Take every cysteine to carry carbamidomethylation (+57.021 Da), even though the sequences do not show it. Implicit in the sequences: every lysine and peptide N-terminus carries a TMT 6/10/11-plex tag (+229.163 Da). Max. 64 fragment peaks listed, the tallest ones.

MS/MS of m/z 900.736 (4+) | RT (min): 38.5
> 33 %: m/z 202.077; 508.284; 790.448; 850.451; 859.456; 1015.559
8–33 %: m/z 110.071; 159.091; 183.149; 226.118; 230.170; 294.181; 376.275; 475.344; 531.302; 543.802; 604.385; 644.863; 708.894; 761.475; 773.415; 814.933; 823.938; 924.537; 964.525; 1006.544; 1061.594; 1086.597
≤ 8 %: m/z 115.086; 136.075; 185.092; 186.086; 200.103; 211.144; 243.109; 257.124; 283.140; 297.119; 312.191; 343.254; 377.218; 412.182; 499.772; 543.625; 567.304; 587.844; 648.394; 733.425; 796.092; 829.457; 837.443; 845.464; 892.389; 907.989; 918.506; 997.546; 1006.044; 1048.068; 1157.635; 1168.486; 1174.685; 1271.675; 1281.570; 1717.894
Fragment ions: 376.275 = y1 +K, 475.344 = y2 +V, 604.385 = y3 +E, 733.425 = y4 +E, 790.448 = y5 +G, 918.506 = y6 +Q, 1015.559 = y7 +P, 508.284 = y7 2+, 1086.597 = y8 +A, 543.802 = y8 2+, 1157.635 = y9 +A, 1271.675 = y11 +GG, 343.254 = b1 +I, 648.394 = b4 +AAY, 761.475 = b5 +I, 924.537 = b6 +Y, 1061.594 = b7 +H, 531.302 = b7 2+, 1174.685 = b8 +I, 587.844 = b8 2+, 644.863 = b9 2+ +N, 708.894 = b10 2+ +Q, 773.415 = b11 2+ +E, 823.938 = b12 2+ +T, 1717.894 = b13 +A, 859.456 = b13 2+, 907.989 = b14 2+ +P, 964.525 = b15 2+ +I, 294.181 = y3-NH3 2+, 997.546 = y7-H2O, 499.772 = y7-NH3 2+, 814.933 = b12-H2O 2+, 850.451 = b13-H2O 2+, 1006.044 = b16-H2O 2+, 1006.544 = b16-NH3 2+, 183.149 = internal PI-CO, 186.086 = internal QG, 200.103 = internal AQ, 211.144 = internal PI, 226.118 = internal PQ, 243.109 = internal NQ, 257.124 = internal AQG, 283.140 = internal PQG, 312.191 = internal PIT, 412.182 = internal PQGE, 110.071 = imm(H), 136.075 = imm(Y), 230.170 = intact tag
Candidate peptides:
1. IAAYIYHINQETAPITTAQGGAAPQGEEVK (0.99)
Modified residues: only the fixed ones
Formula: C155[13C]8H257N39[15N]2O50
Calculated monoisotopic mass: 3598.9037 Da
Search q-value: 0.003
Observed mass: 3598.915 Da

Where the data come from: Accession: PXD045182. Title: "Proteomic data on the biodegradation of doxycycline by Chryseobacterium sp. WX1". Material from Chryseobacterium sp. P567 was analysed. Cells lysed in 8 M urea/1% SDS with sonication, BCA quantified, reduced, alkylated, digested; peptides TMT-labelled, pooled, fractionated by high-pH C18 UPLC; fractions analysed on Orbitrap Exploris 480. The peptides come from proteins digested with trypsin. Recorded with HCD fragmentation (instrument: Orbitrap Exploris 480).